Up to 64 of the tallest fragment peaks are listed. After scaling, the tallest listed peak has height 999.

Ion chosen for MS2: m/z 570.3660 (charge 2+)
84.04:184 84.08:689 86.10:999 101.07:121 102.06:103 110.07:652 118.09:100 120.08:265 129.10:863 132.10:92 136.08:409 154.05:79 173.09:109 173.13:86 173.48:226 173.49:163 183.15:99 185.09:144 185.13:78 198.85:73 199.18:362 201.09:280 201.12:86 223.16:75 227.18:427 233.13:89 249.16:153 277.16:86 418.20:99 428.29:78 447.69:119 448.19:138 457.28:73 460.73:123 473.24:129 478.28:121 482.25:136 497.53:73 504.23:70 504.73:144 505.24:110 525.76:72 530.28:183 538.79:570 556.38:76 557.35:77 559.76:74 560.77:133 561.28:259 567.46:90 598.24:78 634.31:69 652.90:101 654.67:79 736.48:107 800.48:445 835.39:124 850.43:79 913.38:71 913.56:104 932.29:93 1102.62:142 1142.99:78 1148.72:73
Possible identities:
1. LLLPM(ox)KPLKA	highly likely, 90%
Mods: oxidation on M5
Chemical formula: C54H98N12O12S
Calculated mass: 1138.7148 Da
Intensity explained: 29%
Neutral mass: 1138.717 Da
Peak identities:
| m/z | ion |
|---|---|
| 428.29 | y4+ |
| 556.38 | y5+ +K |
| 800.48 | y7+ +PM(ox) |
| 913.56 | y8+ +L |
| 457.28 | y8++ |
| 227.18 | b2+ +LL |
| 201.12 | y2-NH3+ |
| 736.48 | y7-CH4SO+ |
| 199.18 | a2+ |
| 84.08 | imm K-NH3 |
| 86.10 | imm L/I |

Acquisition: In terms of species, the sample is from Homo sapiens. Conditions of this sample: run type: fraction series; strain: SK-N-MC expressing HLA-A*02:01; material: cells; health: Ewing sarcoma; treatment: interferon gamma; dose: 100 IU/mL; time: 24 h; extract: HLA class I peptides (bb7.2 immunoprecipitation); fraction: 4. Protease treatment was omitted before the peptides were measured. Recorded with HCD fragmentation (instrument: Orbitrap Fusion).